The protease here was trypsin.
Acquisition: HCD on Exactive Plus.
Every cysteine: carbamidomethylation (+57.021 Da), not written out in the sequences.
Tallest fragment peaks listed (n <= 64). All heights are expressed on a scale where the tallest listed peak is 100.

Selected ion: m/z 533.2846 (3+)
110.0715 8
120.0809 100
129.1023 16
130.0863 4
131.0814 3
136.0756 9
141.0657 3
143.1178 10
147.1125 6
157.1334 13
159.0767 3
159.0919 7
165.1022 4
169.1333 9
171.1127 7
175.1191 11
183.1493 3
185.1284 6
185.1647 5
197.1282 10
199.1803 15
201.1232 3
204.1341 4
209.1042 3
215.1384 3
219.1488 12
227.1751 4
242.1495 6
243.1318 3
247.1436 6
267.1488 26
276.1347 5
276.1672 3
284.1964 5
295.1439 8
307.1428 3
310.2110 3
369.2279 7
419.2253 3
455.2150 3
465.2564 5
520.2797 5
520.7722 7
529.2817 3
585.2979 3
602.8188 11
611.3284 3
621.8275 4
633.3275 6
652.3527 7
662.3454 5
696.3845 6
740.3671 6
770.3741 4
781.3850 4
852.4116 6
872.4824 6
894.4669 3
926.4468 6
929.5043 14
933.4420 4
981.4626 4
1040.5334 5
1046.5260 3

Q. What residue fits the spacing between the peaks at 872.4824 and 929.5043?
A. The gap is 57.0219, which matches glycine (G), residue mass 57.0215.

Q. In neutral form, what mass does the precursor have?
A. Applying (m/z − 1.00728) × 3 yields 1596.832 Da.

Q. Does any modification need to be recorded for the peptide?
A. Negative.

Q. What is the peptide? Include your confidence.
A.
  FFVFQGPIKDQSGK | 99%

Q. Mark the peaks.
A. 120.08 (immonium F), 129.10 (y1-H2O), 130.09 (y1-NH3), 147.11 (y1), 204.13 (y2), 219.15 (int. FV-CO), 247.14 (int. FV), 267.15 (a2), 276.13 (int. FQ), 295.14 (b2), 419.23 (y4), 465.26 (y9++), 520.28 (y10-H2O++), 520.77 (y10-NH3++), 529.28 (y10++), 602.82 (y11++), 652.35 (y12++), 662.35 (y6), 872.48 (y8), 929.50 (y9), 1040.53 (y10-NH3)